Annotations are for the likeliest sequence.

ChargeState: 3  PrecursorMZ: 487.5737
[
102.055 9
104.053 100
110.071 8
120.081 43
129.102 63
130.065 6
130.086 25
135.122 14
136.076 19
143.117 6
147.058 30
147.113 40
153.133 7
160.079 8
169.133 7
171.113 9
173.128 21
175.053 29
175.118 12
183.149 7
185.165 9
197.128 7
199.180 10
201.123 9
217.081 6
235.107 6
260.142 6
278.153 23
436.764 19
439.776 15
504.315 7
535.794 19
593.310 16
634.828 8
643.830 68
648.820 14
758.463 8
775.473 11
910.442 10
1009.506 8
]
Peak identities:
y1+ +K	147.113
y2+ +M	278.153
y8++	535.794
y9++ +D	593.310
y10++ +T	643.830
b1+ +[Carbamyl]-M	175.053
y1-H2O+	129.102
y1-NH3+	130.086
y2-H2O+	260.142
y10-H2O++	634.828
a1+	147.058
int(TD)	217.081
imm. M	104.053
imm. F	120.081
Leading candidate: [Carbamyl]-MTDFDRFKVMK 0.99
Chemical formula: C64H101N17O18S2; Error: +2.8 ppm; Intensity explained: 64%; Cleavages seen: 5 of 10; Observed mass: 1459.699 Da; Order not fixed by the main ion series: F4-V9

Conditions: The sample originates from Homo sapiens. Proteins were subjected to digestion with trypsin. Fragment ions were generated by HCD.